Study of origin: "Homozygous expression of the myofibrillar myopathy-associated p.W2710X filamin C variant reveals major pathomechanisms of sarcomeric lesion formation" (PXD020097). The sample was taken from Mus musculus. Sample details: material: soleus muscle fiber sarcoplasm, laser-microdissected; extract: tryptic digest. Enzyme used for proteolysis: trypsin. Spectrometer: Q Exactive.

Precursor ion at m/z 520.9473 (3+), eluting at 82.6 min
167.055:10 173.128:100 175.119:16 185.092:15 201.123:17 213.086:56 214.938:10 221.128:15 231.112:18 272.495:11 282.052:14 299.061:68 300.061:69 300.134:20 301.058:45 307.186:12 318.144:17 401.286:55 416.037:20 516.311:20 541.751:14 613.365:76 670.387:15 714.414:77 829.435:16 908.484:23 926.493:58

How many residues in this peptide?
Its length is 14 residues.

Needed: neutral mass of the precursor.
1559.820 Da = 3 × (m/z − 1.00728).

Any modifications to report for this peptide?
Negative.

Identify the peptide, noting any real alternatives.
SIFTSVPDTPDLLR
Certainty: 99%

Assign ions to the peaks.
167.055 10 ?
173.128 100 a2
175.119 16 y1
185.092 15 PD-CO internal
201.123 17 b2
213.086 56 PD internal
214.938 10 ?
221.128 15 ?
231.112 18 ?
272.495 11 ?
282.052 14 ?
299.061 68 ?
300.061 69 ?
300.134 20 ?
301.058 45 ?
307.186 12 y5²⁺
318.144 17 ?
401.286 55 y3
416.037 20 ?
516.311 20 y4
541.751 14 ?
613.365 76 y5
670.387 15 ?
714.414 77 y6
829.435 16 y7
908.484 23 y8-H2O
926.493 58 y8

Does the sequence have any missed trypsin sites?
No site was missed.

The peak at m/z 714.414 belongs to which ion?
That peak, m/z 714.414, is y6: the last 6 residues (TPDLLR), charge 1+.

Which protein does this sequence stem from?
Nebulin (Neb, A0A571BF58), residues 5894 to 5907.